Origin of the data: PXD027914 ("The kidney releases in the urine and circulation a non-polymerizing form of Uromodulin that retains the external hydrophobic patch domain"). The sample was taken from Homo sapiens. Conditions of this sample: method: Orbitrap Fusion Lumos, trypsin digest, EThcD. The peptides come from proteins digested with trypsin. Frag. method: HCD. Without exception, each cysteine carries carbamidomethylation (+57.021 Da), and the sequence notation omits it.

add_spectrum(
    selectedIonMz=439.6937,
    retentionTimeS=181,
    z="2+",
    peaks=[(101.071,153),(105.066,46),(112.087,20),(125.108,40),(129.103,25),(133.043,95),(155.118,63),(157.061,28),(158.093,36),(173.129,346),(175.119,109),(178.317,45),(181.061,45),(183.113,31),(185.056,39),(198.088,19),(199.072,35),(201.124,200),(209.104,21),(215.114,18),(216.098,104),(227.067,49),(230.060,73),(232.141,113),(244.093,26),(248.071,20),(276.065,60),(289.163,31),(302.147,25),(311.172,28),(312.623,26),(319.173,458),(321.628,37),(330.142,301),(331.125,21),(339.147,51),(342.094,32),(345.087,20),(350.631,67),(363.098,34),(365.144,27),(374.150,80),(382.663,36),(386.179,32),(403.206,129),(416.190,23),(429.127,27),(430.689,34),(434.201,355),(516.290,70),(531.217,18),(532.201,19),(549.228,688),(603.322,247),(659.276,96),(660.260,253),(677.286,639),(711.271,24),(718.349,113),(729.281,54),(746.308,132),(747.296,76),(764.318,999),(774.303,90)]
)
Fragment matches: 112.087: immonium R-NH3, 133.043: a1+, 158.093: y1-NH3+, 175.119: y1+, 248.071: a2+, 276.065: b2+, 289.163: y2+, 345.087: b3-H2O+, 363.098: b3+, 386.179: y3-NH3+, 403.206: y3+, 430.689: precursor-H2O++, 516.290: y4+, 603.322: y5+, 718.349: y6+
Likeliest peptide: CDSLNNR
Assignment confidence: highly likely
PTMs: only the fixed ones
Chemical formula: C32H55N13O14S
Calculated mass: 877.3712 Da
Matched intensity: 14%
From protein: Thrombospondin-1 (THBS1, P07996)
Species: Homo sapiens
Cleavage: one end was not made by the enzyme